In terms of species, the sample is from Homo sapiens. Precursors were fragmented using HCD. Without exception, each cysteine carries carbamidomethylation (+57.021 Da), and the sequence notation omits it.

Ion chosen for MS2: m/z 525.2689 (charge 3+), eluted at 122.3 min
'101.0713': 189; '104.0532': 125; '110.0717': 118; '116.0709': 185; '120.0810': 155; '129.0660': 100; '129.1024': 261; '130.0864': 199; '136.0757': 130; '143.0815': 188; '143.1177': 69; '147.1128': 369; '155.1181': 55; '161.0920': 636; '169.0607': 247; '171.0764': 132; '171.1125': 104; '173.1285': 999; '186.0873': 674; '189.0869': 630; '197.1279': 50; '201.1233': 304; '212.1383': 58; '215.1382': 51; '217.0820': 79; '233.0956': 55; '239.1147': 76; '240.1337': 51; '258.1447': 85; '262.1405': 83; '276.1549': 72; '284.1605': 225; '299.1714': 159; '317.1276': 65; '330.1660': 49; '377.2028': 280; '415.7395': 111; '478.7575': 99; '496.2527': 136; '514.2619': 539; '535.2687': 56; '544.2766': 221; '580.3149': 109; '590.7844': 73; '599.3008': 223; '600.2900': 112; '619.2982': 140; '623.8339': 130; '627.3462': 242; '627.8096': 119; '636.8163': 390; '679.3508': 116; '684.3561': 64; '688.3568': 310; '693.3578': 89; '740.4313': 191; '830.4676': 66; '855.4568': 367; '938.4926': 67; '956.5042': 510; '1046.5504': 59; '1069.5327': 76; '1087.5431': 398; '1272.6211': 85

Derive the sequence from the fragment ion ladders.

The precursor appears at m/z 525.2689 with charge 3+; its neutral mass is 1572.785 Da.

y series (read from the C-terminus; start 19.018, water plus a proton):
y1 147.1128: +128.0950 = K
y2 276.1549: +129.0421 = E
y3 377.2028: +101.0479 = T
y4 514.2619: +137.0591 = H
y5 627.3462: +113.0843 = L/I
y6 740.4313: +113.0851 = L/I
y7 855.4568: +115.0255 = D
y8 956.5042: +101.0474 = T
y9 1087.5431: +131.0389 = M
y11 1272.6211: +185.0780 = perhaps A + N, or G + Q (order unknown)
From the end of the y ladder to the whole peptide (MH+): 301.17 = a gap, not read here

These steps get as far as <gap 301.17><gap 185.0780>MTDLLHTEK, leaving the gaps open. Each L may be isoleucine.

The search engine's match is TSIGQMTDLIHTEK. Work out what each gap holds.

301.17 Da is TSI, whose residues add up to 301.164.
185.0780 Da is GQ, whose residues add up to 185.080.
The peptide's calculated mass is 1572.782 Da.

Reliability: firm, 99%
Marked peaks: 101.07 = imm. Q, 104.05 = imm. M, 110.07 = imm. H, 129.10 = y1-H2O, 130.09 = y1-NH3, 143.12 = int. IG-CO, 147.11 = y1, 161.09 = a2, 171.08 = b2-H2O, 171.11 = int. IG, 173.13 = int. SI-CO, 186.09 = int. GQ, 189.09 = b2, 201.12 = int. SI, 217.08 = int. TD, 233.10 = int. MT, 239.11 = int. HT, 258.14 = y2-H2O, 276.15 = y2, 284.16 = b3-H2O, 299.17 = int. IGQ, 317.13 = int. GQM, 330.17 = int. TDL, 377.20 = y3, 478.76 = y8^2, 496.25 = y4-H2O, 514.26 = y4, 535.27 = y9-H2O^2, 544.28 = y9^2, 590.78 = b11-NH3^2, 599.30 = b11^2, 627.35 = y5, 627.81 = y11-H2O^2, 636.82 = y11^2, 684.36 = y12-H2O^2, 693.36 = y12^2, 740.43 = y6, 855.46 = y7, 938.49 = y8-H2O, 956.50 = y8, 1069.53 = y9-H2O, 1087.54 = y9, 1272.62 = y11